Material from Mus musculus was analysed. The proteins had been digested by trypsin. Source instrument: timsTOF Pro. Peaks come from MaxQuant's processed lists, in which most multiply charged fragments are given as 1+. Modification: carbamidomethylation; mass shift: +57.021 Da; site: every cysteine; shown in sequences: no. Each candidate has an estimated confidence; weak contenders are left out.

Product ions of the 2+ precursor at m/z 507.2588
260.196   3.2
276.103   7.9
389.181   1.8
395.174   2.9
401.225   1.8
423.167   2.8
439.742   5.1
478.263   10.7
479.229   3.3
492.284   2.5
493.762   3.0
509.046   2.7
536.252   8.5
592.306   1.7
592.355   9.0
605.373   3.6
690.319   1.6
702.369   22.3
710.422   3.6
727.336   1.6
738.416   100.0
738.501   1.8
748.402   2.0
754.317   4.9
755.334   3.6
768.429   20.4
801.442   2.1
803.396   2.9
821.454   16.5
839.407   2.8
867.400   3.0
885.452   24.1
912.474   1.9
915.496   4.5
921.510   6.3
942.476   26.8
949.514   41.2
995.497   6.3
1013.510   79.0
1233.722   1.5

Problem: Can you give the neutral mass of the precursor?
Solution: Subtract 1.00728 from the m/z and multiply the result by 2: 1012.503 Da.

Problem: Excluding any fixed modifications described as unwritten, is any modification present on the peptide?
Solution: Yes. Reportable: oxidation on M3 and dioxidation on W6.

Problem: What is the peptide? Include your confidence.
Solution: AGM[+15.9949]FLW[+31.9898]IK
Chance of being right: 0.90

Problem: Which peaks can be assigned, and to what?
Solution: 260.196 -> y2 | 478.263 -> y3 | 738.416 -> y5 | 885.452 -> y6 | 942.476 -> y7 | 276.103 -> b3 | 423.167 -> b4 | 536.252 -> b5 | 754.317 -> b6 | 867.400 -> b7 | 821.454 -> y6-CH4SO | 690.319 -> b6-CH4SO | 395.174 -> a4 | 839.407 -> a7 | 1013.510 -> precursor | 479.229 -> int FLW[+31.9898]

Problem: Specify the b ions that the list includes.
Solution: b3, b4, b5, b6 and b7.